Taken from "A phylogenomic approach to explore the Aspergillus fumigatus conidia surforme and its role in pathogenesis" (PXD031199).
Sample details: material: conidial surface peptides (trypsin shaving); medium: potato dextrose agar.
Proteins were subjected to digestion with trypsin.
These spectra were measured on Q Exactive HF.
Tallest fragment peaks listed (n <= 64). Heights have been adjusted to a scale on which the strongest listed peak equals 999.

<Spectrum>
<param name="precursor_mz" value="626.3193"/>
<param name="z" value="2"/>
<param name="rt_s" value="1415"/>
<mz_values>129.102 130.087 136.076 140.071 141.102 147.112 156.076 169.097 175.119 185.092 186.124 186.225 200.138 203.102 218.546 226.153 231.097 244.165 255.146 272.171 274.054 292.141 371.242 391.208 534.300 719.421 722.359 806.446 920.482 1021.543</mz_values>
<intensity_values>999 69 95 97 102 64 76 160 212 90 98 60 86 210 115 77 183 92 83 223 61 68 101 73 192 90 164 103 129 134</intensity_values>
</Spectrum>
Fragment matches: 175.119 y1 | 272.171 y2 | 371.242 y3 | 534.300 y4 | 719.421 y6 | 806.446 y7 | 920.482 y8 | 1021.543 y9 | 231.097 b2 | 255.146 y2-NH3 | 203.102 a2 | 186.124 GK internal | 136.076 Imm-Y
What it could be:
* TETNSGKYVPR [high]
Modifications: none
Monoisotopic mass: 1250.6255 Da
Precursor mass error: -1.2 ppm
Bonds covered: 8 of 10
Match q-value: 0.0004
Observed mass: 1250.624 Da
Residues the ladder does not order: T1-E2, G6-K7